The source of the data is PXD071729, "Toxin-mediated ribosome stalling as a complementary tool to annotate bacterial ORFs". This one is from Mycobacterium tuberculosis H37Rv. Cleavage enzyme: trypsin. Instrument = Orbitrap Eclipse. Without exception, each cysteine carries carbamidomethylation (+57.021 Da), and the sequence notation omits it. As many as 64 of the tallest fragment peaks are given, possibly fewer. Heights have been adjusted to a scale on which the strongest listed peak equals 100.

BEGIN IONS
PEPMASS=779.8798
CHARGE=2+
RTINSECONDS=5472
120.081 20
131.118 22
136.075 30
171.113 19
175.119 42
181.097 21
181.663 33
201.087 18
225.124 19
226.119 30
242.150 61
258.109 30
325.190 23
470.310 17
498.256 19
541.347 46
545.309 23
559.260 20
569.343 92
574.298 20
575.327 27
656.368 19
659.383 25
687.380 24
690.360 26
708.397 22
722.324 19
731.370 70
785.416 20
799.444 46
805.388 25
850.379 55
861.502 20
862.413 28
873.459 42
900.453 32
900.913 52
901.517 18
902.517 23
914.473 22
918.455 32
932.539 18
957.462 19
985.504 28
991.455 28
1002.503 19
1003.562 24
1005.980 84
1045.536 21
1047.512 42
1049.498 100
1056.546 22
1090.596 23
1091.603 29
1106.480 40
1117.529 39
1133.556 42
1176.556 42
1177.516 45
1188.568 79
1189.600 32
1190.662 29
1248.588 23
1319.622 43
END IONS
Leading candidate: AEGIADEWIEAAQR (99%)
Modifications: none
Calculated mass: 1557.7423 Da
Share of listed intensity explained: 15%
Backbone bonds with an ion: 9 of 13
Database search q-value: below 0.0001
Source protein: Probable respiratory nitrate reductase (Beta chain) NarH (narH, O06560)
Position in protein: 315-328
Species: Mycobacterium tuberculosis
Precursor neutral mass: 1557.745 Da
Order taken from the database: A1-E2, E10-Q13
Assigned peaks: 1188.568 [y10] | 175.119 [y1] | 873.459 [y7] | 1117.529 [y9] | 258.109 [b3] | 687.380 [y6] | 574.298 [y5] | 1002.503 [y8] | 201.087 [b2]
Probably mixed in: LQSPLAEGSHADGSAIDDTWLR, 3+, precursor 780.38. Ions: 242.150 [b2] | 575.327 [y4] | 690.360 [y5] | 805.388 [y6] | 1133.556 [y10] | 1248.588 [y11] | 1319.622 [y12]